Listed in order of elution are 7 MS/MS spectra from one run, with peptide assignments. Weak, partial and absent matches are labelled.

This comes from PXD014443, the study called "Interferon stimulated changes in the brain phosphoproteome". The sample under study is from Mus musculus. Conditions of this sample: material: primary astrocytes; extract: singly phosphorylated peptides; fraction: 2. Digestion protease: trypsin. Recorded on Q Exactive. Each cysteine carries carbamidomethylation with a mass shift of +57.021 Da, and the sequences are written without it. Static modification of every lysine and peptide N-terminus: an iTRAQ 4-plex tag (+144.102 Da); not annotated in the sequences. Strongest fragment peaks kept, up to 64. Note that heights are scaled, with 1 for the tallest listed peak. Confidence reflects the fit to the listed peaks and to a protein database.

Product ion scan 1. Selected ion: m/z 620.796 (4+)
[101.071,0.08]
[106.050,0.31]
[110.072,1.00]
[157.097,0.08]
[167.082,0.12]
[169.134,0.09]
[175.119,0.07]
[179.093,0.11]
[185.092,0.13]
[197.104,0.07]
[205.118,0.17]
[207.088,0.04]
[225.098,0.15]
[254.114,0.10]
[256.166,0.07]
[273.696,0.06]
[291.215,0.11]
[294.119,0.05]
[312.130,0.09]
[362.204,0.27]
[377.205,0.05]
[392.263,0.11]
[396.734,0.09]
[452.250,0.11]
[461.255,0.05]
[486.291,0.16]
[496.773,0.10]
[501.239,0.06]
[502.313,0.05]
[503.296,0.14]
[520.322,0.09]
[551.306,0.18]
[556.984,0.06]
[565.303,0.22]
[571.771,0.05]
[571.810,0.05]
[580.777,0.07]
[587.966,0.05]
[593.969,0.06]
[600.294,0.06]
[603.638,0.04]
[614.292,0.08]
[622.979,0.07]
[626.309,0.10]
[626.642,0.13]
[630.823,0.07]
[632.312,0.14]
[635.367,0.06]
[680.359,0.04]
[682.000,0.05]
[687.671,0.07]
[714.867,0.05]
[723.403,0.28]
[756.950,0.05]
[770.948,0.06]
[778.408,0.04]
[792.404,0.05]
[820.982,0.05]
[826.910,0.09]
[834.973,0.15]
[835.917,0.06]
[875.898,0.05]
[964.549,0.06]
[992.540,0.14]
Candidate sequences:
  RGQPAS[+79.9663]PTAHMVSHSHSPSVVS: secure
Chemical formula: C98[13C]3H163N33[15N]O35PS
Matched intensity: 56%
Stretches of unproven order: R1-Q3, P4-H10, M11-V20
Annotation: 106.050 (y1) | 205.118 (y2) | 486.291 (b3) | 614.292 (b10 2+) | 723.403 (b6-H3PO4) | 362.204 (b6-H3PO4 2+) | 461.255 (b8-H3PO4 2+) | 501.239 (b8-H2O 2+) | 992.540 (b9-H3PO4) | 496.773 (b9-H3PO4 2+) | 565.303 (b10-H3PO4 2+) | 630.823 (b11-H3PO4 2+) | 680.359 (b12-H3PO4 2+) | 792.404 (b14-H3PO4 2+) | 835.917 (b15-H3PO4 2+) | 875.898 (b15-H2O 2+) | 157.097 (SP-CO internal) | 167.082 (SP-H2O internal) | 185.092 (SP internal) | 197.104 (SH-CO internal) | 207.088 (SH-H2O internal) | 225.098 (SH internal) | 294.119 (SHS-H2O internal) | 312.130 (SHS internal) | 101.071 (Imm-Q) | 110.072 (Imm-H)

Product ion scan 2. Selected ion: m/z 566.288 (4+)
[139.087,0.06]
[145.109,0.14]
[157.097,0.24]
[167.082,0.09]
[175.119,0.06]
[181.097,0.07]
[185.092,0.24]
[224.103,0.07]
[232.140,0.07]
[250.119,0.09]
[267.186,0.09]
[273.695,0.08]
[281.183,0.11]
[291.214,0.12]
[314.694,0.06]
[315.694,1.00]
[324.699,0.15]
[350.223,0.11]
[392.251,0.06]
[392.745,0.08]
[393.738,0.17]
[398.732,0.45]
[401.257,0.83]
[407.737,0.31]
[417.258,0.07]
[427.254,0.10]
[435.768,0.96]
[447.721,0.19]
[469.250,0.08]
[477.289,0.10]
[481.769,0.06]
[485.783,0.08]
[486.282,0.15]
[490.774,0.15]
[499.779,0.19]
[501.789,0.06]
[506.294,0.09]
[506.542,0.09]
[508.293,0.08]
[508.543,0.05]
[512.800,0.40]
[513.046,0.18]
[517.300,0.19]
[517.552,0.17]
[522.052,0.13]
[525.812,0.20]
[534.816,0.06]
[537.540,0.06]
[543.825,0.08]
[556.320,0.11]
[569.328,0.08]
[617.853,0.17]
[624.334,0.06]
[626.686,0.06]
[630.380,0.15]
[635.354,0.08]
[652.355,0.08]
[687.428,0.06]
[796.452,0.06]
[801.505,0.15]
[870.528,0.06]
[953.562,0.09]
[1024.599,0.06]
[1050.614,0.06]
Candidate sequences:
  SGKS[+79.9663]PSPSPTS[+79.9663]PGSLRK: uncertain
  SGKSPS[+79.9663]PSPTS[+79.9663]PGSLRK: outside chance
Annotation (best match): 291.214 (y1) | 801.505 (y6) | 401.257 (y6 2+) | 232.140 (b1) | 281.183 (b3 2+) | 687.428 (y5-NH3) | 392.251 (y6-H2O 2+) | 392.745 (y6-NH3 2+) | 870.528 (y7-H3PO4) | 435.768 (y7-H3PO4 2+) | 534.816 (y9-H3PO4 2+) | 630.380 (b4-H3PO4) | 315.694 (b4-H3PO4 2+) | 407.737 (b6-H3PO4 2+) | 447.721 (b6-H2O 2+) | 499.779 (b8-H3PO4 2+) | 157.097 (PS-CO internal) | 167.082 (PS-H2O internal) | 185.092 (PS internal) | 145.109 (whole tag)

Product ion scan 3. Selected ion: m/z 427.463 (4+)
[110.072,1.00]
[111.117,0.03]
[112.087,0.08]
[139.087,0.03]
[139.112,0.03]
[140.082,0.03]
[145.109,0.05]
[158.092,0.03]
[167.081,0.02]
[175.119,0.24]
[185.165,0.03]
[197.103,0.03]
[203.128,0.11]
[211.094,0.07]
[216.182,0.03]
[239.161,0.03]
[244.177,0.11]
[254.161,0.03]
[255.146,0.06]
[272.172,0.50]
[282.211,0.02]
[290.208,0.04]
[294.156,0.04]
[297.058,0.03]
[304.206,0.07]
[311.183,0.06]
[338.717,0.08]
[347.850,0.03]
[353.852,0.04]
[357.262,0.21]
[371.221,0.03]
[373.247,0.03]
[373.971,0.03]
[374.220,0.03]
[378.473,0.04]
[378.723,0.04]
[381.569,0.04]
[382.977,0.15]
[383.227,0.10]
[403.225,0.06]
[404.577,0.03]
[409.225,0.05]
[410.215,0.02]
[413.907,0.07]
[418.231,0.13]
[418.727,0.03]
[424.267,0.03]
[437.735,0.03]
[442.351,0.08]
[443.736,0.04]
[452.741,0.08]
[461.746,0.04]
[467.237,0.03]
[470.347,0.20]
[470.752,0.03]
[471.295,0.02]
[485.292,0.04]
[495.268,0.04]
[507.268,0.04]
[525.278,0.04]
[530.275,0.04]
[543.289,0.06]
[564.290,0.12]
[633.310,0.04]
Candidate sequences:
  VLLHS[+79.9663]PGRPSS[+79.9663]PR: probable
Chemical formula: C65[13C]3H117N22[15N]O24P2
Matched intensity: 60%
Stretches of unproven order: S5-S11
Annotation: 175.119 (y1) | 272.172 (y2) | 244.177 (b1) | 357.262 (b2) | 470.347 (b3) | 304.206 (b4 2+) | 158.092 (y1-NH3) | 254.161 (y2-H2O) | 255.146 (y2-NH3) | 525.278 (y5-H3PO4) | 418.231 (y8-H3PO4 2+) | 338.717 (b5-H3PO4 2+) | 216.182 (a1) | 442.351 (a3) | 311.183 (PGR internal) | 495.268 (PGRPS internal) | 110.072 (Imm-H) | 112.087 (Imm-R-NH3) | 145.109 (whole tag)

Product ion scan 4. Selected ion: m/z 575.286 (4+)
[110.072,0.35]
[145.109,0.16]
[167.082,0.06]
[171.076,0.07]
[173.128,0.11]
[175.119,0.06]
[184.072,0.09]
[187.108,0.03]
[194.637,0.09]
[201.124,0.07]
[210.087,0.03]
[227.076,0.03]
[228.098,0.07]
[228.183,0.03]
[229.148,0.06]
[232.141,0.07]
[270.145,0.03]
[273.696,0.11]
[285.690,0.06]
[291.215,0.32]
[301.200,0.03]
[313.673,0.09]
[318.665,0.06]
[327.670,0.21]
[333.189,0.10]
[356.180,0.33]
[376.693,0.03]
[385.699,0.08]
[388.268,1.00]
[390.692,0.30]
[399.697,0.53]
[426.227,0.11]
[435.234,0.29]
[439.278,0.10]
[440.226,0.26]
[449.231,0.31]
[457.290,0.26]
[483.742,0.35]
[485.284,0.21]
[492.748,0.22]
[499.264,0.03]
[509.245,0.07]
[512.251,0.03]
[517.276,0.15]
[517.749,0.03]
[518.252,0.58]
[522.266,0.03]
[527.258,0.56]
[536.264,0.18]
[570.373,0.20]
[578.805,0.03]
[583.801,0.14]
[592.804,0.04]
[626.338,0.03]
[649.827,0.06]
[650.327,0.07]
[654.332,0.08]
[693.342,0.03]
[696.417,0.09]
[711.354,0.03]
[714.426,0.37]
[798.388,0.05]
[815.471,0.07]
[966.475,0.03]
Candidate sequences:
  STPSHGSVSSLNSTGSLS[+79.9663]PK: secure
Chemical formula: C87[13C]6H157N26[15N]2O37P
Matched intensity: 76%
Stretches of unproven order: P3-S4, T14-S18
Annotation: 291.215 (y1) | 388.268 (y2) | 194.637 (y2 2+) | 232.141 (b1) | 333.189 (b2) | 517.276 (b4) | 654.332 (b5) | 327.670 (b5 2+) | 711.354 (b6) | 356.180 (b6 2+) | 798.388 (b7) | 399.697 (b7 2+) | 449.231 (b8 2+) | 492.748 (b9 2+) | 536.264 (b10 2+) | 592.804 (b11 2+) | 649.827 (b12 2+) | 693.342 (b13 2+) | 457.290 (y3-H3PO4) | 229.148 (y3-H3PO4 2+) | 570.373 (y4-H3PO4) | 285.690 (y4-H3PO4 2+) | 714.426 (y6-H3PO4) | 815.471 (y7-H3PO4) | 499.264 (b4-H2O) | 318.665 (b5-H2O 2+) | 390.692 (b7-H2O 2+) | 440.226 (b8-H2O 2+) | 966.475 (b9-H2O) | 483.742 (b9-H2O 2+) | 527.258 (b10-H2O 2+) | 583.801 (b11-H2O 2+) | 626.338 (a5) | 173.128 (SL-CO internal) | 187.108 (SV internal) | 201.124 (SL internal) | 110.072 (Imm-H) | 145.109 (whole tag) | 650.327 (b12 2+ 13C)

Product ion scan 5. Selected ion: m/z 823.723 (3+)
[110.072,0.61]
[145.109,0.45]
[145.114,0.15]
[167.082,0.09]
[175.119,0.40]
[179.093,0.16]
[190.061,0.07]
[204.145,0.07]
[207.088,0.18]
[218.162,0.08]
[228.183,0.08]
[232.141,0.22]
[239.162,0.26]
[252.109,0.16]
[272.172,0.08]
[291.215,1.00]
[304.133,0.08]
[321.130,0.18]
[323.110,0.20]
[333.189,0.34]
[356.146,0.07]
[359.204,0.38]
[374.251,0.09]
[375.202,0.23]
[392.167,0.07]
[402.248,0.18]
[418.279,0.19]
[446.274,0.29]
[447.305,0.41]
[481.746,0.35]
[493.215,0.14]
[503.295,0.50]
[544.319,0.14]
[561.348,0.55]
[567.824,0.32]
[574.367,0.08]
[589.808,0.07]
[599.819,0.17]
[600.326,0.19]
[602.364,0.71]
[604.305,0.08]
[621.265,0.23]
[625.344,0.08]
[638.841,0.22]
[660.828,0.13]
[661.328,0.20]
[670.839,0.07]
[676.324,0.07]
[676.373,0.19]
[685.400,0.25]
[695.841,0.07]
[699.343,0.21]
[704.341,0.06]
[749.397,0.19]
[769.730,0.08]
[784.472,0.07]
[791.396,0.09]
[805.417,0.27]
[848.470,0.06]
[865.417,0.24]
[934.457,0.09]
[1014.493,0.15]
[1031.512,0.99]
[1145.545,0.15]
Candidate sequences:
  STIGVM[+15.9949]VTAS[+79.9663]HNPEEDNGVK: favoured
  STIGVM[+15.9949]VT[+79.9663]ASHNPEEDNGVK: outside chance
Annotation (best match): 291.215 (y1) | 447.305 (y3) | 561.348 (y4) | 676.373 (y5) | 805.417 (y6) | 934.457 (y7) | 1031.512 (y8) | 1145.545 (y9) | 232.141 (b1) | 333.189 (b2) | 446.274 (b3) | 503.295 (b4) | 602.364 (b5) | 749.397 (b6) | 848.470 (b7) | 544.319 (y4-NH3) | 1014.493 (y8-NH3) | 676.324 (y11-H3PO4 2+) | 685.400 (b6-CH4SO) | 784.472 (b7-CH4SO) | 670.839 (b12-H3PO4 2+) | 204.145 (a1) | 418.279 (a3) | 574.367 (a5) | 252.109 (HN internal) | 304.133 (GVM[+15.9949] internal) | 356.146 (PEE internal) | 110.072 (Imm-H) | 145.109 (whole tag)

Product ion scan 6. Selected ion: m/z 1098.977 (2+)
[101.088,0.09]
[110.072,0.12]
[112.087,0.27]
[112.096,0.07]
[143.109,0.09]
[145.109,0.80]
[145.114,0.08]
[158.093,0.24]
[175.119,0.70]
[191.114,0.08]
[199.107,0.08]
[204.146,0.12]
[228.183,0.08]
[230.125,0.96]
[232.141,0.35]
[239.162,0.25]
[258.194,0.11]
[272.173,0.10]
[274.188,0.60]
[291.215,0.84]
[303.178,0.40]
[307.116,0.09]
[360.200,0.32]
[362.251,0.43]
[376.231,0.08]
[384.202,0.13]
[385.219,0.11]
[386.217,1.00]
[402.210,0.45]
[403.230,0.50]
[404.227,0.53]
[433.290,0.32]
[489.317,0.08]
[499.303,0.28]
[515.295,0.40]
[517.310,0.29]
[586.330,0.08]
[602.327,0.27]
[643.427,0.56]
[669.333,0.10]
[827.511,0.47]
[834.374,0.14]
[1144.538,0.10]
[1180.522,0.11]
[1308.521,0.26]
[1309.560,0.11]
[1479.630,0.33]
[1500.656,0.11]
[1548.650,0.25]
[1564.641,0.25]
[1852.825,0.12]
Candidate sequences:
  SATLS[+79.9663]STESTASGM[+15.9949]QDEVR: uncertain
  SATLSS[+79.9663]TESTASGM[+15.9949]QDEVR: outside chance
  SATLSSTES[+79.9663]TASGM[+15.9949]QDEVR: outside chance
  SATLSST[+79.9663]ESTASGM[+15.9949]QDEVR: outside chance
Annotation (best match): 175.119 (y1) | 274.188 (y2) | 403.230 (y3) | 232.141 (b1) | 303.178 (b2) | 404.227 (b3) | 517.310 (b4) | 158.093 (y1-NH3) | 385.219 (y3-H2O) | 386.217 (b3-H2O) | 499.303 (b4-H2O) | 586.330 (b5-H3PO4) | 204.146 (a1) | 376.231 (a3) | 489.317 (a4) | 112.087 (Imm-R-NH3) | 145.109 (whole tag)

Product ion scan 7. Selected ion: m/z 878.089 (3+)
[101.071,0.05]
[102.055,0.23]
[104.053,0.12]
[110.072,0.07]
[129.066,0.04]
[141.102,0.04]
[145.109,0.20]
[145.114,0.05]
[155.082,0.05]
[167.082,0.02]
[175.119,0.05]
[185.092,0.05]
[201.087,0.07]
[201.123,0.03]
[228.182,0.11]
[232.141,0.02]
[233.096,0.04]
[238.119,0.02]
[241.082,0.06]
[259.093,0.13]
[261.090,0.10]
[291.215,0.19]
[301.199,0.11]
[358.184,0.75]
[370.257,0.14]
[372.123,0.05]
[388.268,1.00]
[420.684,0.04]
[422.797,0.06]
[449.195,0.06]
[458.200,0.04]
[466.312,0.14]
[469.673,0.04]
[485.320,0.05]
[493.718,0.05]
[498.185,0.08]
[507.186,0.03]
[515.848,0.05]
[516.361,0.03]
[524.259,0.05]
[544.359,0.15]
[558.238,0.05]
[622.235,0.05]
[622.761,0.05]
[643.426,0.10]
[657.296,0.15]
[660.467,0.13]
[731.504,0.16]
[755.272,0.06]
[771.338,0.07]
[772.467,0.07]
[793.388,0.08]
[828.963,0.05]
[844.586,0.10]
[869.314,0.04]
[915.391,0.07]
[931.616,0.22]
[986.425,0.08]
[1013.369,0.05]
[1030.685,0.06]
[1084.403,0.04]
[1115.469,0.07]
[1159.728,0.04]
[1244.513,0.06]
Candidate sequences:
  SGS[+79.9663]PSDNSGAEEMEVSLAKPK: probable
  S[+79.9663]GSPSDNSGAEEMEVSLAKPK: outside chance
Chemical formula: C98[13C]9H179N27[15N]3O42PS
Matched intensity: 78%
Stretches of unproven order: G2-D6, S8-G9, E11-M13
Annotation (best match): 291.215 (y1) | 388.268 (y2) | 660.467 (y3) | 731.504 (y4) | 844.586 (y5) | 422.797 (y5 2+) | 931.616 (y6) | 466.312 (y6 2+) | 1030.685 (y7) | 515.848 (y7 2+) | 1159.728 (y8) | 232.141 (b1) | 755.272 (b6) | 869.314 (b7) | 1013.369 (b9) | 1084.403 (b10) | 370.257 (y2-H2O) | 358.184 (b3-H3PO4) | 622.235 (b5-H2O) | 657.296 (b6-H3PO4) | 771.338 (b7-H3PO4) | 915.391 (b9-H3PO4) | 986.425 (b10-H3PO4) | 1115.469 (b11-H3PO4) | 1244.513 (b12-H3PO4) | 101.071 (GA-CO internal) | 129.066 (GA internal) | 167.082 (PS-H2O internal) | 185.092 (PS internal) | 201.087 (AE internal) | 201.123 (SL internal) | 233.096 (EM-CO internal) | 241.082 (EE-H2O internal) | 259.093 (EE internal) | 261.090 (EM internal) | 544.359 (SLAK internal) | 102.055 (Imm-E) | 104.053 (Imm-M) | 145.109 (whole tag)